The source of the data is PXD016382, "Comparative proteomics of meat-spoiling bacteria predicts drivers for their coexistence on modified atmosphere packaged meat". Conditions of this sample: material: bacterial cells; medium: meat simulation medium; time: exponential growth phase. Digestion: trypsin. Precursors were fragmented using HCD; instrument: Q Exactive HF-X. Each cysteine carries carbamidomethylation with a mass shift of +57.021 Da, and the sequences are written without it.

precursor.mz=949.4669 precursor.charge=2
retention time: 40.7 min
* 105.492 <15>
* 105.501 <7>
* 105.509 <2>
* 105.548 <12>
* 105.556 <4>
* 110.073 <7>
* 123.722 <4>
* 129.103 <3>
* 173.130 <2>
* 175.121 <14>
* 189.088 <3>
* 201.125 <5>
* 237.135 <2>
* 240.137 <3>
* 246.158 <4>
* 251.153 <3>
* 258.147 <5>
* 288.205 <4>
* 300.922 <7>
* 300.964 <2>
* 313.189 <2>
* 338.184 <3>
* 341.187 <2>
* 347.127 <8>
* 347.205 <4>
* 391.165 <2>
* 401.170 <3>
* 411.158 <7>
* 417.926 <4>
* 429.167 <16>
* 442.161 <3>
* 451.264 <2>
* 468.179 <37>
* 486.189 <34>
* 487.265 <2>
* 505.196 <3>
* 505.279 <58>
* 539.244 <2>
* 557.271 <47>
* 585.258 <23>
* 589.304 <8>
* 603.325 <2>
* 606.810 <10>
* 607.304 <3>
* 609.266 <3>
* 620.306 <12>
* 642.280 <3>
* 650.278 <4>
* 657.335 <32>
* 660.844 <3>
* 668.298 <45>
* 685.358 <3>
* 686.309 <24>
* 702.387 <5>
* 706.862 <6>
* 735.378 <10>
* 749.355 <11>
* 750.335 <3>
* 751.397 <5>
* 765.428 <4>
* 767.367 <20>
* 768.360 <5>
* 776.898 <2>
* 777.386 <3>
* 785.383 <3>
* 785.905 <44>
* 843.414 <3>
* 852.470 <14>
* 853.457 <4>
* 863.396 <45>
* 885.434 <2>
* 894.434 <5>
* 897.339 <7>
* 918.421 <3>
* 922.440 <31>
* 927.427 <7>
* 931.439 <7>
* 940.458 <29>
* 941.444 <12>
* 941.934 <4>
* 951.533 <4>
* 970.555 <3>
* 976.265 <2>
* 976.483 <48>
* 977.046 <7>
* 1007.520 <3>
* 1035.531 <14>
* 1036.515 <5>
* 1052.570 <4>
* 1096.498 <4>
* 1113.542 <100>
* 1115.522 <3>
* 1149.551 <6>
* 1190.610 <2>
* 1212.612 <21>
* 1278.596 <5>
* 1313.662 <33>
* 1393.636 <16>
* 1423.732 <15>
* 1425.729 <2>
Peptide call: (pyro)-QTDTGVTVHLNEDGTTAR (0.90)
Precursor error: +20.0 ppm | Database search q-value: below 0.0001 | Precursor neutral mass: 1896.919 Da | Order not fixed by the main ion series: Q1-T2, G14-T15
Matched peaks:
1113.542 y10
505.279 y5
976.483 y9
557.271 y10(2+)
863.396 y8
668.298 b7-H2O
785.905 y15(2+)
468.179 b5-H2O
486.189 b5
1313.662 y12
657.335 y12(2+)
922.440 b9
940.458 precursor-H2O(2+)
686.309 b7
585.258 b6
1212.612 y11
767.367 b8-H2O
429.167 b4
1393.636 b13
1035.531 b10
175.121 y1
620.306 y6
749.355 y7
735.378 y14(2+)
606.810 y11(2+)
411.158 b4-H2O
110.073 immonium H
706.862 y13(2+)
258.147 int TGV
201.125 int VT
246.158 y2
347.205 y3
777.386 y15-NH3(2+)
338.184 int TVH
785.383 b8
401.170 a4
843.414 y16(2+)
240.137 int TGV-H2O
251.153 int HL
487.265 y5-H2O
237.135 int VH
776.898 y15-H2O(2+)
173.130 int VT-CO
885.434 y17-NH3(2+)